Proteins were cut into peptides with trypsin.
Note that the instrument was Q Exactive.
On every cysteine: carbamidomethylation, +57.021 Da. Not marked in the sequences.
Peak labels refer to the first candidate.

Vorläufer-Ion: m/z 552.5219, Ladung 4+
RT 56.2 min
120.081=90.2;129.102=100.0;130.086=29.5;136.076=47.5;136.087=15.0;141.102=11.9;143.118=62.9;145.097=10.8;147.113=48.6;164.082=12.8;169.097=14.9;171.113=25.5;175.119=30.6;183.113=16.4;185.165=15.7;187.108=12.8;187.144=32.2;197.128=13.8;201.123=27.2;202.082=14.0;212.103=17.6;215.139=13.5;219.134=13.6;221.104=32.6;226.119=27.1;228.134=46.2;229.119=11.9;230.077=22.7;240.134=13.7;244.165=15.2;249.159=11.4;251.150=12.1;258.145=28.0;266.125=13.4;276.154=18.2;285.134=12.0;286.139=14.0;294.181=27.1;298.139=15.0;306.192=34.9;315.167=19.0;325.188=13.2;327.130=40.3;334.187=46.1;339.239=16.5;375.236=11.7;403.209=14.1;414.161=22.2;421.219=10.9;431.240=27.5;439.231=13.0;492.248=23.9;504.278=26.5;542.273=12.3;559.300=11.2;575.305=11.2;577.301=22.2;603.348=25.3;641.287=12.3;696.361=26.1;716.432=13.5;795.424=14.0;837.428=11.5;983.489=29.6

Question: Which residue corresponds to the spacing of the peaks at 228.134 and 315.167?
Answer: The difference is 87.033, which corresponds to serine (S), residue mass 87.032.

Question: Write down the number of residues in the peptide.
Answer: Length: 20 residues.

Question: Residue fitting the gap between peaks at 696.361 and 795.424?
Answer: The peaks are 99.063 apart, matching valine (V) with residue mass 99.068.

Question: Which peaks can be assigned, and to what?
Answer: 129.102 is y1-18, 120.081 is imm(F), 147.113 is y1, 228.134 is b2, 327.130 is PND internal, 983.489 is y8, 130.086 is y1-17, 431.240 is y3, 294.181 is y2, 696.361 is y5, 492.248 is y8^2+, 414.161 is SPND internal, 577.301 is y10^2+, 315.167 is b3, 298.139 is b3-17, 795.424 is y6, 286.139 is DLG internal, 641.287 is b6, 542.273 is y4-17, 559.300 is y4

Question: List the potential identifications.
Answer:
  INSPNDANDLGIGMVHQHFK, probability 99%
Likely also present: KVPQVSTPTLVEISR (3+), giving 175.119 is y1, 375.236 is y3, 504.278 is y4, 603.348 is y5, 716.432 is y6